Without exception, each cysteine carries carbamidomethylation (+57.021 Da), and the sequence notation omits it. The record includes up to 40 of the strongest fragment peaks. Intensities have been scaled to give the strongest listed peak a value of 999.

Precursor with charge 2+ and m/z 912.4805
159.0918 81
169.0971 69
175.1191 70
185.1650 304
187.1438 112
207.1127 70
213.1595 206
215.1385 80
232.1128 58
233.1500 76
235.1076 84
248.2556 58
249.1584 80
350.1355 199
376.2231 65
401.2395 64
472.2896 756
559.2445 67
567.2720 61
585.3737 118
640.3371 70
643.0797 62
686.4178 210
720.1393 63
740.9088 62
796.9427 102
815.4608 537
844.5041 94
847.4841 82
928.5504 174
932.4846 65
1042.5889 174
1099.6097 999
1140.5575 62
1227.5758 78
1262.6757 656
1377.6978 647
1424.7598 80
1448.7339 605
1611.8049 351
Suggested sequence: VLYADYGNIETLPLSR - confident
Monoisotopic mass: 1822.9465 Da
Error: -0.0 ppm
Bond coverage: 12 of 15
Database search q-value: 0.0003
From protein: Tudor domain-containing protein 1 (Tdrd1, Q99MV1)
Position in protein: 1014-1029
Species: Mus musculus
Precursor neutral mass: 1822.946 Da
Order not shown by the fragments: V1-L2, P13-S15
Assigned peaks: y10 (1099.6097) | y4 (472.2896) | y11 (1262.6757) | y12 (1377.6978) | y13 (1448.7339) | y7 (815.4608) | y14 (1611.8049) | a2 (185.1650) | y6 (686.4178) | b2 (213.1595) | internal YAD (350.1355) | y8 (928.5504) | y9 (1042.5889) | y5 (585.3737) | internal TL-CO (187.1438) | internal YA (235.1076) | internal TL (215.1385) | y1 (175.1191) | internal YA-CO (207.1127) | b3 (376.2231)

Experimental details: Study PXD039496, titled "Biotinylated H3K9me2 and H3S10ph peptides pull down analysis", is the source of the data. Organism: Mus musculus. Conditions of this sample: strain: EGFP-SSC cell line; material: spermatogonial stem cell lysate; treatment: H3S10ph peptide bait; time: 48 h differentiation co-culture; extract: biotin-streptavidin peptide pull-down, on-bead digest. The peptides result from digestion with trypsin. Data acquired on Orbitrap Fusion Lumos. Note that fragments of known charge are reported as if singly charged.